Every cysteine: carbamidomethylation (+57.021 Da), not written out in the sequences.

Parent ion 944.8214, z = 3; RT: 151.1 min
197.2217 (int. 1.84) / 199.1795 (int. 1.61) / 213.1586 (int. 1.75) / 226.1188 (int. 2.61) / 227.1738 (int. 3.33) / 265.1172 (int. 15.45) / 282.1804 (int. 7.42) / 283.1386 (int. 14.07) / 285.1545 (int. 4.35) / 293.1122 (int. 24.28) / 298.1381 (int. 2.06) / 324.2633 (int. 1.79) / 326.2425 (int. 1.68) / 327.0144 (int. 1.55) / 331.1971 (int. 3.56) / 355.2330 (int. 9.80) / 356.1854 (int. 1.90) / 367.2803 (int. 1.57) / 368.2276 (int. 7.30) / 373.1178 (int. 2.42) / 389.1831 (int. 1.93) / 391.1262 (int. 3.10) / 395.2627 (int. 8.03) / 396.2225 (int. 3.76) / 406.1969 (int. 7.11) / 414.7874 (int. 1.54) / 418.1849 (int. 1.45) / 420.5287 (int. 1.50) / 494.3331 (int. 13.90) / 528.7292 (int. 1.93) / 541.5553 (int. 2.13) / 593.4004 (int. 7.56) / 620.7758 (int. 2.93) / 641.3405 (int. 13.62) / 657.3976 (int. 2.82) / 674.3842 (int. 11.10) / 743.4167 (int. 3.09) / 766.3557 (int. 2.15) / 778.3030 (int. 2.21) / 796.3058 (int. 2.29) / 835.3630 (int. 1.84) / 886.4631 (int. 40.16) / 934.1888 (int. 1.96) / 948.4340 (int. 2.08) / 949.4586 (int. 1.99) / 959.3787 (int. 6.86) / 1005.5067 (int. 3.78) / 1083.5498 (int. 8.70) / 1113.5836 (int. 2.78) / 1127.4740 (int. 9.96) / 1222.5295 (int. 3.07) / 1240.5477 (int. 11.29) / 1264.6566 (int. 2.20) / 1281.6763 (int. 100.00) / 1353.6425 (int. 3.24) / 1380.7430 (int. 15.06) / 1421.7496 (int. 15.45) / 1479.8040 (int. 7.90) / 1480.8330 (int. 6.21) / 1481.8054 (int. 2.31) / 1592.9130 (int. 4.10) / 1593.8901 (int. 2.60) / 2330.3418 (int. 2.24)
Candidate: unidentified

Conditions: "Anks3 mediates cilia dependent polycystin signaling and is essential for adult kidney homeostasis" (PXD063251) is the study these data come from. The sample was taken from Mus musculus. Sample conditions: strain: Pkd1 flox/flox; Pax8rtTA; TetOCre; material: primary kidney cell culture; extract: anti-Anks3 immunoprecipitate, 75 kDa gel band. The proteins had been digested by trypsin. MS used: Q Exactive Plus.